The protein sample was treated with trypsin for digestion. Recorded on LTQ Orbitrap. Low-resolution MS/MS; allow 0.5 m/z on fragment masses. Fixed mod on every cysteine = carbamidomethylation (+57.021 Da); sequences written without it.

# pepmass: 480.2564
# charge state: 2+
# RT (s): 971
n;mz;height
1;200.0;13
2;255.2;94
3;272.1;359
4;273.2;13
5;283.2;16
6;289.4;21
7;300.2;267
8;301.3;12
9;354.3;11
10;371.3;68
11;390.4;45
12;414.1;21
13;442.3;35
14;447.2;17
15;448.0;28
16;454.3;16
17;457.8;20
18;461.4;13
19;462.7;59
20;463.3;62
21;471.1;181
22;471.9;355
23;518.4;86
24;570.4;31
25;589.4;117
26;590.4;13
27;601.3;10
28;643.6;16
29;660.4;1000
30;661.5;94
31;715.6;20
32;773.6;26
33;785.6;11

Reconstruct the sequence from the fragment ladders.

With m/z 480.2564 and charge 2+, the precursor has a neutral mass of 958.498 Da.

The y ladder begins at 19.018 (water plus a proton) and is read from the C-terminus:
y2 289.4: +270.4 = a gap (could be N + R, in either order)
y3 390.4: +101.0 = T
y4 518.4: +128.0 = K/Q
y5 589.4: +71.0 = A
y6 660.4: +71.0 = A
y7 773.6: +113.2 = L/I
From the end of the y ladder to the whole peptide (MH+): 185.9 = W

b ladder, read from the N-terminal end, beginning with a proton (1.007):
b2 300.2: +299.2 = a gap (could be L/I + W, in either order)
b3 371.3: +71.1 = A
b4 442.3: +71.0 = A
b5 570.4: +128.1 = K/Q
Going from the last b ion to the whole peptide (MH+ minus water): 371.1 = an unresolved gap

Combined: WLAA(K/Q)T<270.4>. These steps give only the mass of each gap. L = Leu or Ile.

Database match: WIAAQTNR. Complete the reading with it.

270.4: NR, 270.144 by calculation
Calculated mass 958.498 Da; observed 958.498 Da.

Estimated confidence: almost certain, 99%
Matched peaks: 289.4 (y2), 390.4 (y3), 518.4 (y4), 589.4 (y5), 660.4 (y6), 773.6 (y7), 300.2 (b2), 371.3 (b3), 442.3 (b4), 570.4 (b5), 272.1 (a2), 471.1 (precursor-H2O²⁺), 590.4 (y5 iso1), 661.5 (y6 iso1)